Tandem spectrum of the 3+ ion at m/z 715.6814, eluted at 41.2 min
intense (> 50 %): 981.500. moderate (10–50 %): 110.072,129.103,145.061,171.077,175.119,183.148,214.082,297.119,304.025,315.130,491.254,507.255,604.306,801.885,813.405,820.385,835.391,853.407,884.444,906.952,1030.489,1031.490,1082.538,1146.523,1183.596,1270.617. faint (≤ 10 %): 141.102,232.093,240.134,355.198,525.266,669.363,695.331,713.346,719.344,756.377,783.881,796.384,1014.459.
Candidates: {"SGSTPLGSSTSTTPAGSSSYGKK": "firm"}
PTMs: none | Chemical formula: C88H145N25O37 | Precursor error: -0.4 ppm | Cleavages seen: 11 of 22 | Source protein: Pyruvate flavodoxin oxidoreductase subunit beta (porB, A0AAI8ML96) | Species: Helicobacter cinaedi | Residues the ladder does not order: S1-G2, P5-L6, G7-T10, G16-S17, S18-K23
Ion assignments: y6 (669.363) | y8 (813.405) | y9 (884.444) | y10 (981.500) | y10++ (491.254) | y11 (1082.538) | y12 (1183.596) | y13 (1270.617) | y17++ (801.885) | y19++ (906.952) | b2 (145.061) | b3 (232.093) | y1-H2O (129.103) | y8-NH3 (796.384) | b3-H2O (214.082) | b4-H2O (315.130) | b6-H2O (525.266) | b13-H2O (1146.523) | int PLGS (355.198)

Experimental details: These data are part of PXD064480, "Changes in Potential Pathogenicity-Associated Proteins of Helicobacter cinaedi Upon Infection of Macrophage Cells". Material from Helicobacter cinaedi CCUG 18818 = ATCC BAA-847 was analysed. Recorded for this sample: strain: ATCC BAA-847. Protein digestion was performed with trypsin. Acquired on Q Exactive HF.